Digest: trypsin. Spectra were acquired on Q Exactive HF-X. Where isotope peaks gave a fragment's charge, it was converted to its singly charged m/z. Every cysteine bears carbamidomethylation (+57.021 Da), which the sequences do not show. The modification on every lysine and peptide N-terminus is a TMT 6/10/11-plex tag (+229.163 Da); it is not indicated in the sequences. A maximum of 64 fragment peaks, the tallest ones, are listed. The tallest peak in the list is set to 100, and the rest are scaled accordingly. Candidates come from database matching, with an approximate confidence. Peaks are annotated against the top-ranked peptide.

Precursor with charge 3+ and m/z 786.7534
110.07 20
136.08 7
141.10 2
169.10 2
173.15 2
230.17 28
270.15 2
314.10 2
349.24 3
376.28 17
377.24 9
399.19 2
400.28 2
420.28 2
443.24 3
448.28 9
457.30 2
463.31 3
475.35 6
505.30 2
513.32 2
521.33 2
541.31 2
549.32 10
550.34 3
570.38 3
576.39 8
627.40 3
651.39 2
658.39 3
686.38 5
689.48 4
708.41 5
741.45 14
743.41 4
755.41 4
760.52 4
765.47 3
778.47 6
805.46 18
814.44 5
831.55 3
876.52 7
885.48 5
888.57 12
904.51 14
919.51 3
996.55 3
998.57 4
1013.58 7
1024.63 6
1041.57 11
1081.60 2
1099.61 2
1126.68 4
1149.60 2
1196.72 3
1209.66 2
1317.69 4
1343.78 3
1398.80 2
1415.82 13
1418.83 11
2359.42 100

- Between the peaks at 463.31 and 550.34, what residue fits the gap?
  The residue matching the gap of 87.03 is serine (S), residue mass 87.03.

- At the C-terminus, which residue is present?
  K (lysine).

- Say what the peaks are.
  376.28 = y1; 463.31 = y2; 550.34 = y3; 651.39 = y4; 708.41 = y5; 805.46 = y6; 919.51 = y7; 1149.60 = y9; 1317.69 = y11; 400.28 = b2; 457.30 = b3; 570.38 = b4; 627.40 = b5; 741.45 = b6; 904.51 = b7; 1041.57 = b8; 1209.66 = b10; 876.52 = a7; 1013.58 = a8; 270.15 = PAT internal; 399.19 = PATE internal; 110.07 = Imm-H; 136.08 = Imm-Y; 230.17 = tag ion

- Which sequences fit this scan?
    GIGLGNYHPATENPGTSSK (prob. 99%)